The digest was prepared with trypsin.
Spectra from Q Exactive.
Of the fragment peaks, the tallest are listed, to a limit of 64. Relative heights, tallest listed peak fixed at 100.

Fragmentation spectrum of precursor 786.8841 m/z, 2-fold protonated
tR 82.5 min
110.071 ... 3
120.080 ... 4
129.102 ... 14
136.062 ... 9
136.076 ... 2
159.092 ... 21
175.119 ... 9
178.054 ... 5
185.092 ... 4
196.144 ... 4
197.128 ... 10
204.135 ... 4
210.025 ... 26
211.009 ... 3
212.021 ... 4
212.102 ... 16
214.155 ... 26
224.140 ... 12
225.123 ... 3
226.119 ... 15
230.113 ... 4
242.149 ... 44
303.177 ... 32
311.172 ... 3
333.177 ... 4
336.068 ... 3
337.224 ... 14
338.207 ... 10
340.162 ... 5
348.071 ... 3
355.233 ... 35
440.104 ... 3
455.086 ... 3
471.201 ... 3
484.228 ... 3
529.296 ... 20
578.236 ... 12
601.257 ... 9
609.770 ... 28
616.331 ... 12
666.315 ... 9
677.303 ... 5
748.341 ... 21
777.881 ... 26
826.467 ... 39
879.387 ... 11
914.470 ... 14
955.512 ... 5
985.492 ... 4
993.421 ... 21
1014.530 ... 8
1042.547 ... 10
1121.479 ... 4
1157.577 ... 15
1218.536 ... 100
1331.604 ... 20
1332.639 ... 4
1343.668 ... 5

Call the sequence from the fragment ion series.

The precursor, m/z 786.8841 with charge state 2+, has neutral mass 1571.754 Da.

y series, C-terminal end first, starting from the mass of water plus a proton (19.018):
y1 175.119: +156.101 = R
y2 303.177: +128.058 = Q
y4 578.236: +275.059 = possibly C(+57.02) + D
y5 677.303: +99.067 = V
y6 748.341: +71.038 = A
y7 879.387: +131.046 = M
y8 993.421: +114.034 = N
y9 1121.479: +128.058 = Q
y10 1218.536: +97.057 = P
y11 1331.604: +113.068 = L/I
Spacing between the final y ion and MH+: 241.16 = possibly L/I + Q

b ions in order from the N-terminus, measured from a proton (1.007):
b2 242.149: +241.142 = possibly L/I + Q
b3 355.233: +113.084 = L/I

From these steps alone: <gap 241.142>LPQNMAV<gap 275.059>QR. Mass does not tell L from I, so L stands for either.

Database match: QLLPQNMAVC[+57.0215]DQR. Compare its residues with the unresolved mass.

QL accounts for the 241.142 gap (calc. 241.143).
C[+57.0215]D accounts for the 275.059 gap (calc. 275.058).
Calculated mass 1571.755 Da; observed 1571.754 Da.

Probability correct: 0.99
Labelled peaks: y1 (175.119) | a2 (214.155) | b2-H2O (224.140) | b2-NH3 (225.123) | internal PQ (226.119) | b2 (242.149) | y2 (303.177) | b3-H2O (337.224) | b3-NH3 (338.207) | internal PQN (340.162) | b3 (355.233) | internal PQNM (471.201) | y4 (578.236) | y10-NH3++ (601.257) | y10++ (609.770) | y11++ (666.315) | y5 (677.303) | y6 (748.341) | p-H2O++ (777.881) | y7 (879.387) | y8 (993.421) | y9 (1121.479) | y10 (1218.536) | y11 (1331.604)
Looks chimeric with: QTWNSEPLSPVEGK (2+, m/z 786.38): y2 (204.135) | b2 (230.113) | y3 (333.177) | y5 (529.296) | y6 (616.331) | y8 (826.467) | y9 (955.512) | y10 (1042.547)